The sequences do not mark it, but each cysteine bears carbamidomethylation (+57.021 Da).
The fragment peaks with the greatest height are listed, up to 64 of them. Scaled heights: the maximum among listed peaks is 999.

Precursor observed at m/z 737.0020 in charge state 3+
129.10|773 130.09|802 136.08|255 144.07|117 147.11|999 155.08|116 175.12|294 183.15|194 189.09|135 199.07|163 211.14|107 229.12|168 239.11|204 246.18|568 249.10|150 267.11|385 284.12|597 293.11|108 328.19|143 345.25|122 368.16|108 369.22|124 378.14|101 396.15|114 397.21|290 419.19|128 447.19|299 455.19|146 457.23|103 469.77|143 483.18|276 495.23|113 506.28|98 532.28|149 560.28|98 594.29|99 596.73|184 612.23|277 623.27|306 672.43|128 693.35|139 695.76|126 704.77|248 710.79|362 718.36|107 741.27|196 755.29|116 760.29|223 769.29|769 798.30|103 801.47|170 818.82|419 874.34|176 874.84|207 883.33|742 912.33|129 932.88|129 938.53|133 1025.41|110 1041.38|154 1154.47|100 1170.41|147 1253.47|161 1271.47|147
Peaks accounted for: [(147.11, "y1 +K"), (246.18, "y2 +V"), (345.25, "y3 +V"), (672.43, "y6 +VEV"), (801.47, "y7 +E"), (938.53, "y8 +H"), (469.77, "y8²⁺"), (483.18, "b4"), (612.23, "b5 +E"), (741.27, "b6 +E"), (798.30, "b7 +G"), (912.33, "b8 +N"), (1041.38, "b9 +E"), (1170.41, "b10 +E"), (1271.47, "b11 +T"), (704.77, "b12²⁺ +H"), (769.29, "b13²⁺ +E"), (818.82, "b14²⁺ +V"), (932.88, "b16²⁺ +EV"), (129.10, "y1-H2O"), (130.09, "y1-NH3"), (199.07, "b2-H2O"), (695.76, "b12-H2O²⁺"), (874.34, "b15-H2O²⁺"), (874.84, "b15-NH3²⁺"), (189.09, "a2"), (455.19, "a4"), (229.12, "internal EV"), (239.11, "internal TH"), (249.10, "internal EH-H2O"), (267.11, "internal EH"), (328.19, "internal VEV"), (368.16, "internal TEH"), (378.14, "internal EHE-H2O"), (396.15, "internal EHE"), (457.23, "internal EVEV")]
Assignment: DTEHEEGNEETHEVEVVVK [99%]
Precursor error: +1.0 ppm; Share of listed intensity explained: 62%; Backbone bonds with an ion: 14 of 18; Neutral mass: 2207.984 Da

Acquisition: Digestion protease: trypsin. Mass spectrometer Q Exactive, fragmentation HCD.